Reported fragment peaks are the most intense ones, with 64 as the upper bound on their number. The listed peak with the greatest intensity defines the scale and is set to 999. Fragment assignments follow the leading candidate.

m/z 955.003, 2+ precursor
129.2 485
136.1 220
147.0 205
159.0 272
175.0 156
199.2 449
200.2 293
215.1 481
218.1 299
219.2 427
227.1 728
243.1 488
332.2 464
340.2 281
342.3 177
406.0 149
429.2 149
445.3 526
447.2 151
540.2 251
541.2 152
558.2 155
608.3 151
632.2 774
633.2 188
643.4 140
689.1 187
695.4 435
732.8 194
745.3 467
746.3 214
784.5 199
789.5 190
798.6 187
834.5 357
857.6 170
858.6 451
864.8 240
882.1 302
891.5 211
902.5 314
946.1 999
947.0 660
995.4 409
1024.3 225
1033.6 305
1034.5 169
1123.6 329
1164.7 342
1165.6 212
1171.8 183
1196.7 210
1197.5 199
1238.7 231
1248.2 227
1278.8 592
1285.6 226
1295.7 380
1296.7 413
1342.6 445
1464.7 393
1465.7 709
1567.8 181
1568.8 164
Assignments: y1 +K 147.0, y2 +A 218.1, y3 +N 332.2, y4 +D 447.2, y6 +GQ 632.2, y7 +I 745.3, y8 +I 858.6, y9 +H 995.4, y10 +K 1123.6, y11 +D 1238.7, y14 +SEL 1567.8, y14^2+ 784.5, b2 +EI 243.1, b3 +V 342.3, b4 +S 429.2, b5 +E 558.2, b10 1164.7, b14^2+ 789.5, b16^2+ +NA 882.1, b5-H2O 540.2, a2 215.1, a6 643.4, parent-H2O^2+ 946.1, y6 13C 633.2, y7 13C 746.3, b10 13C 1165.6, y14 13C 1568.8
Putative IDs:
1) EIVSELDKHIIGQDNAK: high, 99%
Molecular formula: C82H137N23O29 | Share of listed intensity explained: 42% | Bonds covered: 14 of 16 | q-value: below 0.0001 | Observed mass: 1907.991 Da | Residues whose order the peaks leave open: E1-I2, G12-Q13

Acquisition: Digestion: trypsin. Fragmentation: HCD; instrument: Orbitrap Fusion. Fragment m/z values are accurate only to about 0.5.